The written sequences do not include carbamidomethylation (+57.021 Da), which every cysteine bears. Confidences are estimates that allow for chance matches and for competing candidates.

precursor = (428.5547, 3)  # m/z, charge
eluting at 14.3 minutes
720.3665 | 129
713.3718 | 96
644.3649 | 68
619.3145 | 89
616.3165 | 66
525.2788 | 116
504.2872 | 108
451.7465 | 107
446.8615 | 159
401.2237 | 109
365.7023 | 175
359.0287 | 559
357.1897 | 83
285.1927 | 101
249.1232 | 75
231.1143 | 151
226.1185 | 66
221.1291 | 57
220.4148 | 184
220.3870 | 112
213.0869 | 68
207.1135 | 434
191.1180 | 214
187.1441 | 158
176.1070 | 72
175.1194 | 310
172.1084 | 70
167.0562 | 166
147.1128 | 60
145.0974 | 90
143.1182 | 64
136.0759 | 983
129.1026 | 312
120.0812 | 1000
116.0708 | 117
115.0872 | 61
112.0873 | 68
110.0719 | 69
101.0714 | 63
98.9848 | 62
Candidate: AYFTAPSSQRR (prob. 0.99)
Mods: none; Formula: C56H86N18O17; Calculated monoisotopic mass: 1282.6418 Da; Backbone bonds with an ion: 5 of 10; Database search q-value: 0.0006; Protein: Large ribosomal subunit protein uL24A (RPL26A, P05743); Location: 18-28
Fragment matches: y1+ = 175.1194, y6++ = 365.7023, y7++ = 401.2237, y8++ = 451.7465, y9++ = 525.2788, y5-NH3+ = 616.3165, y6-NH3+ = 713.3718, y6-NH3++ = 357.1897, a2+ = 207.1135, int(FT-CO) = 221.1291, int(FT-H2O) = 231.1143, int(FT) = 249.1232, immonium Q = 101.0714, immonium R-NH3 = 112.0873, immonium F = 120.0812, immonium Y = 136.0759

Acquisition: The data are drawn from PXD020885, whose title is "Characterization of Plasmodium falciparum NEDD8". Sampled organism(s): Saccharomyces cerevisiae. Sample conditions: strain: BY4741; material: anti-HA immunoprecipitate of cell lysate; genotype: rub1 deletion expressing HA-tagged yeast Rub1; treatment: anti-HA immunoprecipitation; medium: YPD; extract: in-gel tryptic digest. Peptides were produced with trypsin as the protease. Instrument: Q Exactive HF; fragmentation: HCD.